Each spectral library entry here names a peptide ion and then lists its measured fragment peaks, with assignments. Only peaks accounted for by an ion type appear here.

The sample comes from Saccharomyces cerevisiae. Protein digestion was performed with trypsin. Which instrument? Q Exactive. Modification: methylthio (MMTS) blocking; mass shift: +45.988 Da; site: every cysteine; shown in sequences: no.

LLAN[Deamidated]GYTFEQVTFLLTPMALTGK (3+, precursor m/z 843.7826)
199.179(56) (a2)
201.105(5) (PM-CO internal)
204.133(6) (y2)
221.128(14) (TF-CO internal)
227.174(37) (b2)
228.133(6) (QV internal)
229.098(7) (PM internal)
249.121(14) (TF internal)
277.119(4) (FE internal)
298.210(5) (b3)
300.136(15) (PMA internal)
305.180(19) (y3)
359.196(5) (y7^2)
362.208(4) (TFL internal)
401.184(4) (TPMA internal)
405.175(5) (FEQ internal)
413.221(6) (PMAL internal)
418.263(15) (y4)
489.300(8) (y5)
514.266(8) (PMALT internal)
717.393(100) (y7)
818.440(79) (y8)
881.438(8) (b8)
913.516(5) (y9-H2O)
931.529(52) (y9)
1010.478(12) (b9)
1044.606(28) (y10)
1138.535(16) (b10)
1292.724(8) (y12)
1320.642(19) (b12-H2O)
Match confidence: highly likely, 95%

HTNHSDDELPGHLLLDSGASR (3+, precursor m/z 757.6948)
175.118(27) (y1)
239.112(12) (b2)
292.138(11) (PGH internal)
405.220(12) (LPGH internal)
477.241(55) (y5)
592.266(15) (y6)
602.244(9) (b11^2)
611.823(16) (y12^2)
705.347(40) (y7)
818.432(100) (y8)
931.518(68) (y9)
936.343(26) (b8)
1049.422(51) (b9)
1125.598(12) (y11)
1203.499(14) (b11)
1222.655(29) (y12)
Match confidence: almost certain, 99%

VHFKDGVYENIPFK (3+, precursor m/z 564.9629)
120.081(33) (Imm-F)
129.102(87) (y1-H2O)
130.086(26) (y1-NH3)
136.075(59) (Imm-Y)
147.112(34) (y1)
209.139(16) (a2)
237.134(60) (b2)
276.170(11) (y2-H2O)
294.181(18) (y2)
384.202(12) (b3)
391.233(100) (y3)
531.939(9) (y13^3)
618.362(15) (y5)
684.344(9) (b6)
747.401(25) (y6)
783.415(11) (b7)
910.463(41) (y7)
1066.543(9) (y9)
1181.588(15) (y10)
Match confidence: almost certain, 99%

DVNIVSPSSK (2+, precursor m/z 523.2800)
84.081(32) (Imm-K-NH3)
86.097(42) (Imm-L/I)
129.102(31) (y1-H2O)
147.112(15) (y1)
187.107(100) (a2)
200.139(23) (NI-CO internal)
215.102(30) (b2)
228.135(10) (NI internal)
272.122(9) (SPS internal)
329.144(27) (b3)
418.227(53) (y4)
505.261(34) (y5)
604.327(56) (y6)
717.408(10) (y7)
831.451(12) (y8)
Match confidence: almost certain, 99%

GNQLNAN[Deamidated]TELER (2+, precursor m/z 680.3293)
101.071(60) (Imm-Q)
158.092(11) (y1-NH3)
172.071(16) (b2)
175.118(93) (y1)
283.104(36) (b3-NH3)
300.130(81) (b3)
417.239(11) (y3)
546.285(18) (y4)
647.336(77) (y5)
762.366(76) (y6)
833.393(61) (y7)
947.439(100) (y8)
1060.514(40) (y9)
Match confidence: almost certain, 99%